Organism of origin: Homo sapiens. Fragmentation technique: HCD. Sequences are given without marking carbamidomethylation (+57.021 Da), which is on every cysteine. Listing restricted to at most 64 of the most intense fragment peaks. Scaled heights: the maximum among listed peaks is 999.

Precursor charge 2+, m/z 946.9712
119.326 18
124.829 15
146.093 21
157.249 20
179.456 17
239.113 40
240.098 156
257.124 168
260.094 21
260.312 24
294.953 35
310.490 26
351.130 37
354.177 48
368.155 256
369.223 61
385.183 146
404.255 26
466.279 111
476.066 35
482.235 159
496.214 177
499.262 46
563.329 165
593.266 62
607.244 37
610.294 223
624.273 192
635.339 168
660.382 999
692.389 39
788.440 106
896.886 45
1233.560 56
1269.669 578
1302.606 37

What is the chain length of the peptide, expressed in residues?
It contains 16 residues.

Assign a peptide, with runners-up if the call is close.
- (pyro)-QQQQQPQQQQPPPPPR (confidence 0.99)

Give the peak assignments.
660.382 (y6); 1269.669 (y11); 368.155 (b3); 610.294 (int(PQQQQ)); 624.273 (b5); 496.214 (b4); 257.124 (int(QQ)); 635.339 (y11++); 563.329 (y5); 482.235 (int(QQQP)); 240.098 (b2); 385.183 (int(QQQ)); 466.279 (y4); 788.440 (y7); 369.223 (y3); 1233.560 (b10); 354.177 (int(QQP)); 351.130 (b3-NH3); 607.244 (b5-NH3)

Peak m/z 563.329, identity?
The peak at m/z 563.329 is y5: the last 5 residues (PPPPR), charge 1+.

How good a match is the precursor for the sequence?
Against the calculated m/z of 946.9717, the error is -0.6 ppm.

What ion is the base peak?
Assignment for m/z 660.382: y6, i.e. the last 6 residues (PPPPPR), charge 1+.